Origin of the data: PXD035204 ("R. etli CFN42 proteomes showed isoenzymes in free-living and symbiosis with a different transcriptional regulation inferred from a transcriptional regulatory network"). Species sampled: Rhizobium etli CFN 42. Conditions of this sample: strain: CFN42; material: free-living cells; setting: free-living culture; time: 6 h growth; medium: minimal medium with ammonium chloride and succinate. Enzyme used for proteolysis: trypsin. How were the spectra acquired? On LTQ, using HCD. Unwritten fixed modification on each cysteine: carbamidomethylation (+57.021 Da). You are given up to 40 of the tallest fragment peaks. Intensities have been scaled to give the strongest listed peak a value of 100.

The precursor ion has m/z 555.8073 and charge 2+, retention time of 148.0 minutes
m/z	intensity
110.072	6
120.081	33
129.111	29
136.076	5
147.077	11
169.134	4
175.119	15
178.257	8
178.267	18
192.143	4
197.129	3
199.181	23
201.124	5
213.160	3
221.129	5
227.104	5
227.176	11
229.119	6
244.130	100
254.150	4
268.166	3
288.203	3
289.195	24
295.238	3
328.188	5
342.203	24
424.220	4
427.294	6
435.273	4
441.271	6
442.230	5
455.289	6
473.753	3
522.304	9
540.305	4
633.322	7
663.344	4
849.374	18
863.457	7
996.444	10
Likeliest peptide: LLDIVDPTPQ (almost certain)
Modifications: none; Elemental formula: C50H83N11O17; Calculated monoisotopic mass: 1109.5968 Da; Precursor mass error: +2.9 ppm; Share of listed intensity explained: 49%; Backbone bonds with an ion: 6 of 9; Organism: Rhizobium etli
Identified fragments:
  244.130 y2
  342.203 b3
  199.181 a2
  147.077 y1
  227.176 b2
  455.289 b4
  441.271 internal-LDIV
  427.294 a4
  229.119 internal-LD
  201.124 internal-LD-CO
  328.188 internal-DIV
  227.104 y2-NH3
  442.230 y4
  424.220 y4-H2O
  213.160 internal-IV